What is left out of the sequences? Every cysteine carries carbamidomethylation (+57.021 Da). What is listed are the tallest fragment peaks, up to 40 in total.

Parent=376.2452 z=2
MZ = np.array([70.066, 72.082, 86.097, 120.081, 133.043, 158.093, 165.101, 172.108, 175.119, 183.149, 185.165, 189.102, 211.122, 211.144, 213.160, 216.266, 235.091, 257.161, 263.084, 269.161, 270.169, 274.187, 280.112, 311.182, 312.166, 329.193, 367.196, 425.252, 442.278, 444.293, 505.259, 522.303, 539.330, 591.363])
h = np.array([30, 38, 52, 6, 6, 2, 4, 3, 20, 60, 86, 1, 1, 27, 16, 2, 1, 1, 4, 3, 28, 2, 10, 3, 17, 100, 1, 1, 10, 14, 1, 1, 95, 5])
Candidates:
- VLPLPGR: 98%
Molecular formula: C35H62N10O8
Calculated mass: 750.4752 Da
Precursor error: +0.8 ppm
Intensity explained: 90%
Backbone bonds with an ion: 4 of 6
Protein match: OxPP cycle protein opcA (FRAAL4577, Q0RH16)
Residues: 266-272
Precursor neutral mass: 750.476 Da
Residues whose order the peaks leave open: V1-L2, P5-G6
Matched peaks:
ion	m/z
y1	175.119
y3	329.193
y4	442.278
y5	539.330
y5++	270.169
b2	213.160
y1-NH3	158.093
y3-H2O	311.182
y3-NH3	312.166
y4-NH3	425.252
y5-NH3	522.303
a2	185.165
int LP-CO	183.149
int LP	211.144
immonium P	70.066
immonium V	72.082
immonium L/I	86.097

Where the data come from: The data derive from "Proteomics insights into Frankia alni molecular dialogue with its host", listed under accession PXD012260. The sample was prepared from Frankia alni ACN14a. Conditions of this sample: strain: ACN14a. The protein sample was treated with trypsin for digestion. Tandem mass spectra were obtained on Q Exactive.